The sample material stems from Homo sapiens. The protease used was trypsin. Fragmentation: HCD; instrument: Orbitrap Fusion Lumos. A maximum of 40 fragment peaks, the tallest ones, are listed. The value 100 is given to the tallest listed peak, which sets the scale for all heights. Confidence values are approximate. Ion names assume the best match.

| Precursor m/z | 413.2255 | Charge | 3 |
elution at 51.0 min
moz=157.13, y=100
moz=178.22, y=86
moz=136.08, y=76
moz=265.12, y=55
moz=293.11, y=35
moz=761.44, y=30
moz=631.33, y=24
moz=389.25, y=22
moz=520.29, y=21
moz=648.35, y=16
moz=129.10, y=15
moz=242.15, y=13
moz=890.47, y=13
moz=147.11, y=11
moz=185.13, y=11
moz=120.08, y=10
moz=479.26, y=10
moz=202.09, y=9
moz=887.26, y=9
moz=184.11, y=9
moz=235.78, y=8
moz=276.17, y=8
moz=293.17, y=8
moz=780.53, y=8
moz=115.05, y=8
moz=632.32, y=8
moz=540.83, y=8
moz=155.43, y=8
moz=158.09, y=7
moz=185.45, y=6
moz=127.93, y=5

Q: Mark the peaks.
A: 147.11 -> y1 +K, 389.25 -> y2 +K[+114.0429], 520.29 -> y3 +M, 648.35 -> y4 +Q, 761.44 -> y5 +L, 890.47 -> y6 +E, 185.13 -> b2 +AI, 129.10 -> y1-H2O, 631.33 -> y4-NH3, 157.13 -> a2, 242.15 -> internal-LQ, 265.12 -> internal-YE-CO, 293.11 -> internal-YE, 136.08 -> Y immonium

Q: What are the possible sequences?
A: AIYELQMK[+114.0429]K
Confidence in the match: very strong
Close rivals: n/a

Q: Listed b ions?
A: b2.